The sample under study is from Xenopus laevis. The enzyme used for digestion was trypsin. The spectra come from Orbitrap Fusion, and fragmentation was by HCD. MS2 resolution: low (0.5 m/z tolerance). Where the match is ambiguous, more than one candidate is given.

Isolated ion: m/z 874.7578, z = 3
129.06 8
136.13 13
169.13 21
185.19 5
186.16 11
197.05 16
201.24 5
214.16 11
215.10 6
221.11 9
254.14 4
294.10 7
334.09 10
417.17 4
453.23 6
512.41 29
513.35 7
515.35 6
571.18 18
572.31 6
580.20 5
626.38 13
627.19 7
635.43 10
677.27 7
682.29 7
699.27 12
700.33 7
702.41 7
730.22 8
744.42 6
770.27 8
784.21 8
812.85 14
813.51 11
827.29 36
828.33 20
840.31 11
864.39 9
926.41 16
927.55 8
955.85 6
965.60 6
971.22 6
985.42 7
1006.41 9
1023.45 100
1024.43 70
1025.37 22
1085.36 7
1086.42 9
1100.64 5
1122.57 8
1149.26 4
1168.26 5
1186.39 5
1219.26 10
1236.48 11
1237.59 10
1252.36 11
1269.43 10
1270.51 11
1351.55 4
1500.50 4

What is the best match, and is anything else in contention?
YGLMDNYLDTTVNVPVGAQGGYFK
Reliability: confident, 99%

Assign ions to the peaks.
129.06 y1-H2O
221.11 b2
294.10 y2
334.09 b3
512.41 y10++
571.18 y5
572.31 y5 isotope
580.20 b5
677.27 b6-NH3
682.29 y6-NH3
699.27 y6
700.33 y6 isotope
770.27 y7
827.29 y8
828.33 y8 isotope
926.41 y9
927.55 y9 isotope
1006.41 y10-NH3
1023.45 y10
1024.43 y10 isotope
1085.36 b9
1122.57 y11
1186.39 b10
1236.48 y12
1237.59 y12 isotope
1269.43 b11-H2O
1270.51 b11-NH3
1500.50 b13

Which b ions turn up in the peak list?
b2, b3, b5, b9, b10 and b13.

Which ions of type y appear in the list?
y2, y5, y6, y7, y8, y9, y10, y11 and y12.

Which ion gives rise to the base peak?
For m/z 1023.45, the assignment is y10: the last 10 residues (PVGAQGGYFK), charge 1+.